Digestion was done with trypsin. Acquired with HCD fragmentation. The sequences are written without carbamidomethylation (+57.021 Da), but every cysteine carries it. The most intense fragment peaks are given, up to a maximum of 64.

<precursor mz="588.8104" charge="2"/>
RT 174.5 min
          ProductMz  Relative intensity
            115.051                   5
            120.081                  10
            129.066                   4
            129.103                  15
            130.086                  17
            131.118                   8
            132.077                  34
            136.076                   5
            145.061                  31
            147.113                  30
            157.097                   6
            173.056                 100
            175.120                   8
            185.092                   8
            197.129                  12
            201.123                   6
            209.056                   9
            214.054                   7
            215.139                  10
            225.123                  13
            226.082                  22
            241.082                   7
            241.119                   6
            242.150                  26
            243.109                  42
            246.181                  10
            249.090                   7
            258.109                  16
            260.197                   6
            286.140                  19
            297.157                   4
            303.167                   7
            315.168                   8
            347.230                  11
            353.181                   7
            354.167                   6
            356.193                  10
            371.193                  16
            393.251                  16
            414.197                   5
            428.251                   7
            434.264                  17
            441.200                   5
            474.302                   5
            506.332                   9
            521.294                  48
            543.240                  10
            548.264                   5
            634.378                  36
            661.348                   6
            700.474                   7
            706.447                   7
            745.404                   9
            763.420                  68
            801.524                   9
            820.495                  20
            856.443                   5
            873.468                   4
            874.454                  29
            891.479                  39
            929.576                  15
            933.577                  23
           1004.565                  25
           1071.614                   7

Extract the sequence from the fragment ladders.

A neutral mass of 1175.606 Da follows from the precursor at m/z 588.8104 with charge 2+.

y ladder, starting at 19.018 for water plus a proton, read from the C-terminus:
y1 147.113: +128.095 = K
y2 260.197: +113.084 = L/I
y3 347.230: +87.033 = S
y4 434.264: +87.034 = S
y5 521.294: +87.030 = S
y6 634.378: +113.084 = L/I
y7 763.420: +129.042 = E
y8 891.479: +128.059 = Q
y9 1004.565: +113.086 = L/I
Between the last y ion and the whole peptide (MH+): 172.05 = a gap consistent with D + G

With a proton (1.007) as the starting point, the b ladder from the N-terminus reads:
b? 173.056: +172.049 = a gap consistent with D + G
b? 286.140: +113.084 = L/I
b? 414.197: +128.057 = Q
b? 543.240: +129.043 = E

So far the sequence reads [172.049]LQELSSSLK, with masses in place of the unread parts. Mass does not tell L from I, so L stands for either.

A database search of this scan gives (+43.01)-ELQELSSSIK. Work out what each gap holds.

172.049 Da is (+43.01)-E, whose residues add up to 172.048.
Peptide mass: 1175.603 Da (calculated).

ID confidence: 99%
Interpreted peaks:
b1 173.06
y7 763.42
y5 521.29
y8 891.48
y6 634.38
a1 145.06
y1 147.11
y8-NH3 874.45
int(LQ) 242.15
y9 1004.57
b2 286.14
y1-NH3 130.09
y4 434.26
int(LQE) 371.19
int(QE) 258.11
y1-H2O 129.10
y3 347.23
b4 543.24
y7-H2O 745.40
int(LQE-H2O) 353.18
y2 260.20
int(LS) 201.12
b3 414.20
y8-H2O 873.47